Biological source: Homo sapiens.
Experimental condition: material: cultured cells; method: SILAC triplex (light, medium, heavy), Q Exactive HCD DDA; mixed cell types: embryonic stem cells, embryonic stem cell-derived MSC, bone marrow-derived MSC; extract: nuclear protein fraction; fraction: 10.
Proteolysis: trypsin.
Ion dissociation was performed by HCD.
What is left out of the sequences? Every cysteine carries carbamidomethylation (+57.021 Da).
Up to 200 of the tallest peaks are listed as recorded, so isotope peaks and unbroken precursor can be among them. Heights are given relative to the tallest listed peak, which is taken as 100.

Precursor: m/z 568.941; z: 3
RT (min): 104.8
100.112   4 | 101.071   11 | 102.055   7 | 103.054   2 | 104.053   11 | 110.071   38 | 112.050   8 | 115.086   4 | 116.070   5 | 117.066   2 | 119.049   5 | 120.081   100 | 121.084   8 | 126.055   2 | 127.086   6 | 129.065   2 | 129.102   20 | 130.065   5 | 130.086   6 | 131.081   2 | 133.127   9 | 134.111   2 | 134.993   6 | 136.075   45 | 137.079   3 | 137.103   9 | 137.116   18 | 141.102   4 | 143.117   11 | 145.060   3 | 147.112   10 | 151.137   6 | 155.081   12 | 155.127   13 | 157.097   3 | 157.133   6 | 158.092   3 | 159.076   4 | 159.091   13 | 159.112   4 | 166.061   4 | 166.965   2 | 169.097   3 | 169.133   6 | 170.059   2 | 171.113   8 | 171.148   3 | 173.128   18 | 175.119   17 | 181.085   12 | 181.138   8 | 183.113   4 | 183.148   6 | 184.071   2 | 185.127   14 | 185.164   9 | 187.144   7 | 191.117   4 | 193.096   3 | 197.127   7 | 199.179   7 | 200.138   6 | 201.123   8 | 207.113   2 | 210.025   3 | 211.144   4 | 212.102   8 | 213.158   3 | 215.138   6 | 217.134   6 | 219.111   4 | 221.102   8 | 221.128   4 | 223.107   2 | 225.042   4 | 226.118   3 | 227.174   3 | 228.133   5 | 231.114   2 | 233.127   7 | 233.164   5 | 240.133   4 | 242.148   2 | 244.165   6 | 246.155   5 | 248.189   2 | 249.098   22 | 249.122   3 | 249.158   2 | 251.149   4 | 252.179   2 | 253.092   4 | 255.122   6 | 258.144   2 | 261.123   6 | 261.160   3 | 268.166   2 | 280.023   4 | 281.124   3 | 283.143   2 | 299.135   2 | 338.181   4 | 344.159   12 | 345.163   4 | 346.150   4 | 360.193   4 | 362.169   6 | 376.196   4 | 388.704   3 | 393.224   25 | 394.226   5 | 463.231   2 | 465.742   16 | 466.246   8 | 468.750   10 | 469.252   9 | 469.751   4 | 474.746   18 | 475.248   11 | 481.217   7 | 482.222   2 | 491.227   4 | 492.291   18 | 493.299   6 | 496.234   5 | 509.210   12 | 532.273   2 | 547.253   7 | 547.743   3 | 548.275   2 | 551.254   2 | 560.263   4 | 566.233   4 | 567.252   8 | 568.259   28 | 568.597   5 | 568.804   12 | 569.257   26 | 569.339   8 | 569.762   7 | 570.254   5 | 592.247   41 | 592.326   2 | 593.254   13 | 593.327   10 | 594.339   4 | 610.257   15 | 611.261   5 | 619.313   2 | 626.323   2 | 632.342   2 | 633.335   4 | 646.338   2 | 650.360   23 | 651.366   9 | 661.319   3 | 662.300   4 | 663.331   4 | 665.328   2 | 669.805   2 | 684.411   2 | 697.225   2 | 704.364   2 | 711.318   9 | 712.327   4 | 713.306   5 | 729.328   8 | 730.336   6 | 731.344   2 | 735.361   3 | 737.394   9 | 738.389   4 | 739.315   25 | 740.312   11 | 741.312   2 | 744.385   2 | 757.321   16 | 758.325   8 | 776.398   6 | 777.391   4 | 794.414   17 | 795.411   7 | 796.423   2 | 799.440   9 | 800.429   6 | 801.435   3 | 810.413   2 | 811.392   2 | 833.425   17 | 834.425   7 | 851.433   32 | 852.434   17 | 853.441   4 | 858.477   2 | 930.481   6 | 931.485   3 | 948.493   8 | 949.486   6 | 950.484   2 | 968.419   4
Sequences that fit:
1. [-17.0265]-QHPYTFPGGSGTVFAR	confident, 99%
Modified residues: cyclisation to pyroglutamate on the N-terminus
Chemical formula: C79H109N21O22
Monoisotopic mass: 1703.8056 Da
Share of listed intensity explained: 57%
Taxon: Homo sapiens
Measured neutral mass: 1703.801 Da
Labelled peaks: imm(Q) at 101.071, imm(H) at 110.071, internal GS-CO at 117.066, imm(F) at 120.081, imm(F) 13C at 121.084, internal PG-CO at 127.086, internal GT-CO at 131.081, imm(Y) at 136.075, imm(Y) 13C at 137.079, internal GS at 145.060, internal PG at 155.081, y1-NH3 at 158.092, internal GT at 159.076, internal TV-CO at 173.128, y1 at 175.119, internal TV-H2O at 183.113, internal FA-CO at 191.117, internal TV at 201.123, internal PGG at 212.102, internal FA at 219.111, a2 at 221.102, internal TF-CO at 221.128, internal PY-CO at 233.127, internal GTV-H2O at 240.133, y2 at 246.155, b2 at 249.098, internal TF at 249.122, internal GTV at 258.144, internal PY at 261.123, internal PGGS at 299.135, internal PYT-H2O at 344.159, internal PYT-H2O 13C at 345.163, b3 at 346.150, y7-H2O²⁺ at 360.193, internal PYT at 362.169, y3-NH3 at 376.196, y8-H2O²⁺ at 388.704, y3 at 393.224, y3 13C at 394.226, y10-H2O²⁺ at 465.742, y10-H2O²⁺ 13C at 466.246, y10²⁺ at 474.746, y10²⁺ 13C at 475.248, a4 at 481.217, a4 13C at 482.222, y4 at 492.291, y4 13C at 493.299, b4 at 509.210, b11-H2O²⁺ at 547.743, y11²⁺ at 548.275, b5-H2O at 592.247, b5-H2O 13C at 593.254, b5 at 610.257, b5 13C at 611.261, y6-H2O at 632.342, y6-NH3 at 633.335, y6 at 650.360, y6 13C at 651.366, a6 at 729.328, a6 13C at 730.336, a6 13C2 at 731.344, y7 at 737.394, b6-H2O at 739.315, b6-H2O 13C at 740.312, b6-H2O 13C2 at 741.312, b6 at 757.321, b6 13C at 758.325, y8-H2O at 776.398, y8-NH3 at 777.391, y8 at 794.414, y8 13C at 795.411, y9-H2O at 833.425, y9-H2O 13C at 834.425, y9 at 851.433, y9 13C at 852.434, y9 13C2 at 853.441, y10-H2O at 930.481, y10-H2O 13C at 931.485, y10 at 948.493, b9 at 968.419